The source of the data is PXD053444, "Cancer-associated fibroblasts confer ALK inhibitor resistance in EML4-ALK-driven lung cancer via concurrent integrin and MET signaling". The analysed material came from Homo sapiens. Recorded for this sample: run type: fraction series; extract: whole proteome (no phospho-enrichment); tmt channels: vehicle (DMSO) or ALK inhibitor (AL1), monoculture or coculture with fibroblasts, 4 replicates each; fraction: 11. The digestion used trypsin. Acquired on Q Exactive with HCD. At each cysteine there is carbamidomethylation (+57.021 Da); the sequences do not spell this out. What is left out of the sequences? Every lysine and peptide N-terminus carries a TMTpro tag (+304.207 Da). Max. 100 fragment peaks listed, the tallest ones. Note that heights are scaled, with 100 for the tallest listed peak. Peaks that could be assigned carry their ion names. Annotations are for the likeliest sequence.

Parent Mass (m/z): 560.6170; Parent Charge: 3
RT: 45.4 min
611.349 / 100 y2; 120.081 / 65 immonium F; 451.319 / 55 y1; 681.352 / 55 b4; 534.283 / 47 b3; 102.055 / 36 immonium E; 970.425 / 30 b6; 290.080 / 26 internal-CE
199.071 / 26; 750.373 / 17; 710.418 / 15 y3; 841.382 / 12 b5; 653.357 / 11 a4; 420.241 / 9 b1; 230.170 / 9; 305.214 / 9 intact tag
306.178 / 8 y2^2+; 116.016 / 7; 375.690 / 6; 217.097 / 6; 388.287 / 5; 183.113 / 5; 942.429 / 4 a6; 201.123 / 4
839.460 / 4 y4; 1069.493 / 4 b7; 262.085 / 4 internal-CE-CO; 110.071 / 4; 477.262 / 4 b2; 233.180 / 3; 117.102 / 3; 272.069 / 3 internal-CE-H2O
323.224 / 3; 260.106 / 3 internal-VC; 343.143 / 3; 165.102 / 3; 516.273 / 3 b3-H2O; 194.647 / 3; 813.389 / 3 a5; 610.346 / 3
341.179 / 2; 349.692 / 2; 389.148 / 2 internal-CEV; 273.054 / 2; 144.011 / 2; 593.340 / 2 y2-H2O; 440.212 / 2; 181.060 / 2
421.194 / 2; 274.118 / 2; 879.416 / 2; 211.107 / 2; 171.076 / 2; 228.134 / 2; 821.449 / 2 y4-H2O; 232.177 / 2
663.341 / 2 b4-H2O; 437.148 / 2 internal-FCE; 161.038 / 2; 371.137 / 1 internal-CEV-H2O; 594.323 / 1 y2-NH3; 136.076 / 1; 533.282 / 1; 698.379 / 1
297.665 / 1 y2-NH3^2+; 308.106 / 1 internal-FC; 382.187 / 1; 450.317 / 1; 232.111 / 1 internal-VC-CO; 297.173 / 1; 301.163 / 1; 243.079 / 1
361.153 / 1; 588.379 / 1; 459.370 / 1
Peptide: DGGFCEVCK
Confidence: firm
Mods: only the fixed ones; Calculated mass: 1678.8304 Da; Bond coverage: 8 of 8; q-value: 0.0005; Organism: Homo sapiens; Precursor neutral mass: 1678.829 Da